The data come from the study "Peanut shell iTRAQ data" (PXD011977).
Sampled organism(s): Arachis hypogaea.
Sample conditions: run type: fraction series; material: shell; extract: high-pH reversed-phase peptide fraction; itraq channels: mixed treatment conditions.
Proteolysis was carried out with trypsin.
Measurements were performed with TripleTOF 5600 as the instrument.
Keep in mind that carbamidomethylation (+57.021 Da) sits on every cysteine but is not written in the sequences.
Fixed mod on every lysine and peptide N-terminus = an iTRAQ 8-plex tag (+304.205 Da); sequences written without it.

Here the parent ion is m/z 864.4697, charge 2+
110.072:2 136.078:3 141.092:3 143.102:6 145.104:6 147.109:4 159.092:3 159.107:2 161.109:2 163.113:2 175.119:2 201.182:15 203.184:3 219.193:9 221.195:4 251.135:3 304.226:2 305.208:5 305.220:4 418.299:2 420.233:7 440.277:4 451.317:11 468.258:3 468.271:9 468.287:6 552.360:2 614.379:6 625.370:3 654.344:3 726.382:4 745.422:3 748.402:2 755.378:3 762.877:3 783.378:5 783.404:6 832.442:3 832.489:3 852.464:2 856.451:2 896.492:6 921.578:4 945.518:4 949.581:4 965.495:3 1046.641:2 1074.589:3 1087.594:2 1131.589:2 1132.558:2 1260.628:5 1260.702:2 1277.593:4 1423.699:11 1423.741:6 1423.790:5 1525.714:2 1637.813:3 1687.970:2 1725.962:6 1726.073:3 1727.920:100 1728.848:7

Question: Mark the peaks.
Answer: {"1727.920": "precursor", "451.317": "y1", "468.271": "b1", "896.492": "b4", "783.404": "b3", "614.379": "y2", "440.277": "a1", "1277.593": "b7", "965.495": "b5-18", "832.442": "y4", "1074.589": "y6", "136.078": "Imm-Y", "745.422": "y3", "159.092": "Imm-W", "654.344": "b2"}

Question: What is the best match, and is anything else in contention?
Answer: YWEISMYK
Confidence: secure
Could also be: none in contention